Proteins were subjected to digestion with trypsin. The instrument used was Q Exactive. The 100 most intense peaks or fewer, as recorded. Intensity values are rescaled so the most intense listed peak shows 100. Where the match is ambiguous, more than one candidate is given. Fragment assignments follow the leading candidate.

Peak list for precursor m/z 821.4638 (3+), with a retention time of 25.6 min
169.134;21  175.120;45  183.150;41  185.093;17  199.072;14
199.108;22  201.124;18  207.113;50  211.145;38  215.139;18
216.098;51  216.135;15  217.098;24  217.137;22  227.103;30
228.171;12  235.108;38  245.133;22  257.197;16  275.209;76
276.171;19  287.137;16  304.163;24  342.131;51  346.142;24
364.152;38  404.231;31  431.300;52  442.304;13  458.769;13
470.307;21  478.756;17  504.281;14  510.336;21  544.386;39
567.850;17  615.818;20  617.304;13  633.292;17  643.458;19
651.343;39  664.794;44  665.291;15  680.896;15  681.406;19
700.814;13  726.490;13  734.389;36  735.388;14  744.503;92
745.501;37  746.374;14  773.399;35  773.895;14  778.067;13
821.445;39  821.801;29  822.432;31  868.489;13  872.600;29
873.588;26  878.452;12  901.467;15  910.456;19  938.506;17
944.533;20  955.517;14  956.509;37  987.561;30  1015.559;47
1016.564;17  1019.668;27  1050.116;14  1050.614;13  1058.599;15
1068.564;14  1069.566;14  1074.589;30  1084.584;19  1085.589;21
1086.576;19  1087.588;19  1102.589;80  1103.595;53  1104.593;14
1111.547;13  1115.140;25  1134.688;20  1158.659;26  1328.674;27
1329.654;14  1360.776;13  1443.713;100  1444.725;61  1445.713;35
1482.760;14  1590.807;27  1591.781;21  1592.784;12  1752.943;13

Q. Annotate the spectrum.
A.
275.209: y2 +KK
431.300: y4 +GV
544.386: y5 +I
643.458: y6 +V
744.503: y7 +T
872.600: y8 +K
1019.668: y9 +F
510.336: y9++
1134.688: y10 +D
567.850: y10++
1360.776: y12 +PE
680.896: y12++
1050.116: y19++
235.108: b2 +FS
364.152: b3 +E
734.389: b6 +LTR
944.533: b8 +PI
1015.559: b9 +A
1102.589: b10 +S
1328.674: b12 +PE
1443.713: b13 +D
1590.807: b14 +F
910.456: b16++ +KT
1158.659: b21++
257.197: y2-H2O
726.490: y7-H2O
217.098: b2-H2O
346.142: b3-H2O
1084.584: b10-H2O
901.467: b16-H2O++
1085.589: b20-H2O++
207.113: a2
987.561: a9
183.150: internal-PI-CO
185.093: internal-SP
199.108: internal-PE-CO
201.124: internal-TV
211.145: internal-PI
215.139: internal-LT
227.103: internal-PE
228.171: internal-VK
276.171: internal-FK
342.131: internal-PED
442.304: internal-KTVI
735.388: b6 iso1
745.501: y7 iso1
1016.564: b9 iso1
1050.614: y19++ iso1
1103.595: b10 iso1
1104.593: b10 iso2
1444.725: b13 iso1

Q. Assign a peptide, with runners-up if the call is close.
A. FSELTRPIASPEDFKTVIGVKK [very high, 99%]

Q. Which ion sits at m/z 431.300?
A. That's y4 at m/z 431.300, in other words the last 4 residues (GVKK), charge 1+.

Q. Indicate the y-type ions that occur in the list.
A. y2, y4, y5, y6, y7, y8, y9, y10, y12 and y19.